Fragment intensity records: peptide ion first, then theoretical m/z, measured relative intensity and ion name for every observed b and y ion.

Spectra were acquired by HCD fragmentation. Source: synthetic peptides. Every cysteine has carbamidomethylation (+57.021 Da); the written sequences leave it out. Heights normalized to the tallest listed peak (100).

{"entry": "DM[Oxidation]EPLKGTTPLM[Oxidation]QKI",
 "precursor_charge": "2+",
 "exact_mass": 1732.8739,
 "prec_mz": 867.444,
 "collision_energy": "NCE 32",
 "mz": [260.1969, 263.0696, 388.2554, 392.1122, 489.1650, 535.2908, 543.7604, 566.8234, 600.3025, 602.2490, 623.3654, 648.3749, 671.8918, 673.8202, 730.3440, 736.4131, 745.4277, 787.3655, 801.8969, 809.9308, 846.4753, 888.4131, 947.5230, 989.4608, 1004.5445, 1132.6394, 1199.5977, 1342.7762],
 "relInt": [100, 100, 27, 77, 23, 42, 8, 17, 7, 22, 6, 6, 75, 4, 6, 11, 83, 10, 6, 29, 18, 12, 6, 43, 53, 18, 17, 16],
 "assignment": ["y2", "b2", "y3", "b3", "b4", "y4", "b10++", "y10++", "b11++", "b5", "y11++", "y5", "y12++", "b12++", "b6", "y13++", "y6", "b7", "b14++", "y14++", "y7", "b8", "y8", "b9", "y9", "y10", "b11", "y12"]}

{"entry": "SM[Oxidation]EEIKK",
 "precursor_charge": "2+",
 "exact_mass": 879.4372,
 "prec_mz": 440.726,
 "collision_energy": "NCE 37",
 "mz": [147.1128, 235.0747, 275.2078, 323.6921, 364.1173, 388.2918, 397.2098, 493.1599, 517.3344, 646.3770, 793.4124],
 "relInt": [100, 53, 93, 1, 30, 37, 14, 20, 31, 91, 5],
 "assignment": ["y1", "b2", "y2", "y5++", "b3", "y3", "y6++", "b4", "y4", "y5", "y6"]}

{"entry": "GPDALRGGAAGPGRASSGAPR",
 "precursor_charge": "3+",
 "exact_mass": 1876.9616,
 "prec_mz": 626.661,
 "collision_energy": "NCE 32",
 "mz": [155.0815, 175.1190, 270.1085, 272.1717, 341.1456, 343.2088, 400.2303, 574.2944, 606.3156, 610.3307, 617.3260, 634.8264, 645.3315, 667.3522, 768.3873, 795.4108, 803.9059, 852.4323, 866.4479, 923.4694],
 "relInt": [10, 26, 21, 8, 10, 8, 8, 23, 14, 12, 47, 85, 36, 8, 19, 13, 100, 31, 16, 28],
 "assignment": ["b2", "y1", "b3", "y2", "b4", "y3", "y4", "y6", "y14++", "b6", "b14++", "y15++", "y7", "b7", "b18++", "b9", "b19++", "b20++", "b10", "b11"]}